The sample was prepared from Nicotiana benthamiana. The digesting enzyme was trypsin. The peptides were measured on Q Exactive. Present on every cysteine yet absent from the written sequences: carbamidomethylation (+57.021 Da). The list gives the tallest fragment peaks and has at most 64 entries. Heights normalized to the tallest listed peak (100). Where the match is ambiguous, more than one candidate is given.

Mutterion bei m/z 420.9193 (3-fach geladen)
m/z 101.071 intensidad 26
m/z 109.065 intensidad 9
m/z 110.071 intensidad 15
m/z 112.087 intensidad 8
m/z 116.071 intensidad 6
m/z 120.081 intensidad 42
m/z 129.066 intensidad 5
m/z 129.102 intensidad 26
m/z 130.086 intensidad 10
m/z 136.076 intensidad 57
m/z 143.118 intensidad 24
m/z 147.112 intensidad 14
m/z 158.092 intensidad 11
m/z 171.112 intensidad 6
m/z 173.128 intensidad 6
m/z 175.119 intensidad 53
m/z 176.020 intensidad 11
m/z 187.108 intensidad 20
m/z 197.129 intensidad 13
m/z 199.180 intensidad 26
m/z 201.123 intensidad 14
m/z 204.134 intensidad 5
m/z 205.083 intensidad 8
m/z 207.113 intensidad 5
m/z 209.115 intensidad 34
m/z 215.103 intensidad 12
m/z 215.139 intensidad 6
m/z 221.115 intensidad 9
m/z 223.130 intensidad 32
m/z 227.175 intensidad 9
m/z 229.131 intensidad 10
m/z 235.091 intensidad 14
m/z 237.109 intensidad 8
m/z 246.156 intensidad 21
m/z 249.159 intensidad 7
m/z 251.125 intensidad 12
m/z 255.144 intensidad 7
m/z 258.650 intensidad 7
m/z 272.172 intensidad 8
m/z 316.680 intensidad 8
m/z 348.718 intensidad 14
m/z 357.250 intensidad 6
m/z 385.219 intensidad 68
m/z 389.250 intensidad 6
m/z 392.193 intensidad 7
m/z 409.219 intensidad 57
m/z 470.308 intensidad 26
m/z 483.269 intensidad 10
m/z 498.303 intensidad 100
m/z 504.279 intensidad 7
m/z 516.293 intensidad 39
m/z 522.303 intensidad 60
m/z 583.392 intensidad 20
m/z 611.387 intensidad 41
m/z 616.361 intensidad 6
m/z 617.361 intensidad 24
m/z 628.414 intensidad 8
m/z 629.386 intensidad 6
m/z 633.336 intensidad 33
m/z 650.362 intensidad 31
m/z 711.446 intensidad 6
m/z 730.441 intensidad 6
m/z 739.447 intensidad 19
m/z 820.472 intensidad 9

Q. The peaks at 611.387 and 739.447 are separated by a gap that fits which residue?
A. Taking the difference yields 128.060, in agreement with glutamine (Q), residue mass 128.059.

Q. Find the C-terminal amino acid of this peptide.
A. Arginine, written R.

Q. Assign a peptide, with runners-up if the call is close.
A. RVELLQLYAR - 99%

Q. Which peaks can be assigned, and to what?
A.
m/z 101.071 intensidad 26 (immonium Q)
m/z 109.065 intensidad 9 (?)
m/z 110.071 intensidad 15 (?)
m/z 112.087 intensidad 8 (immonium R-NH3)
m/z 116.071 intensidad 6 (?)
m/z 120.081 intensidad 42 (b2-NH3^2)
m/z 129.066 intensidad 5 (?)
m/z 129.102 intensidad 26 (?)
m/z 130.086 intensidad 10 (?)
m/z 136.076 intensidad 57 (immonium Y)
m/z 143.118 intensidad 24 (?)
m/z 147.112 intensidad 14 (?)
m/z 158.092 intensidad 11 (y1-NH3)
m/z 171.112 intensidad 6 (?)
m/z 173.128 intensidad 6 (?)
m/z 175.119 intensidad 53 (y1)
m/z 176.020 intensidad 11 (?)
m/z 187.108 intensidad 20 (?)
m/z 197.129 intensidad 13 (?)
m/z 199.180 intensidad 26 (internal-LL-CO)
m/z 201.123 intensidad 14 (?)
m/z 204.134 intensidad 5 (?)
m/z 205.083 intensidad 8 (?)
m/z 207.113 intensidad 5 (?)
m/z 209.115 intensidad 34 (?)
m/z 215.103 intensidad 12 (?)
m/z 215.139 intensidad 6 (?)
m/z 221.115 intensidad 9 (?)
m/z 223.130 intensidad 32 (?)
m/z 227.175 intensidad 9 (internal-LL)
m/z 229.131 intensidad 10 (y2-NH3)
m/z 235.091 intensidad 14 (?)
m/z 237.109 intensidad 8 (?)
m/z 246.156 intensidad 21 (y2)
m/z 249.159 intensidad 7 (?)
m/z 251.125 intensidad 12 (?)
m/z 255.144 intensidad 7 (?)
m/z 258.650 intensidad 7 (?)
m/z 272.172 intensidad 8 (?)
m/z 316.680 intensidad 8 (?)
m/z 348.718 intensidad 14 (?)
m/z 357.250 intensidad 6 (?)
m/z 385.219 intensidad 68 (b3)
m/z 389.250 intensidad 6 (?)
m/z 392.193 intensidad 7 (y3-NH3)
m/z 409.219 intensidad 57 (y3)
m/z 470.308 intensidad 26 (a4)
m/z 483.269 intensidad 10 (?)
m/z 498.303 intensidad 100 (b4)
m/z 504.279 intensidad 7 (?)
m/z 516.293 intensidad 39 (?)
m/z 522.303 intensidad 60 (y4)
m/z 583.392 intensidad 20 (a5)
m/z 611.387 intensidad 41 (b5)
m/z 616.361 intensidad 6 (?)
m/z 617.361 intensidad 24 (?)
m/z 628.414 intensidad 8 (?)
m/z 629.386 intensidad 6 (?)
m/z 633.336 intensidad 33 (y5-NH3)
m/z 650.362 intensidad 31 (y5)
m/z 711.446 intensidad 6 (a6)
m/z 730.441 intensidad 6 (?)
m/z 739.447 intensidad 19 (b6)
m/z 820.472 intensidad 9 (?)

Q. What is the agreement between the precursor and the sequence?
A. The calculated m/z is 420.9189, so the error is +0.8 ppm.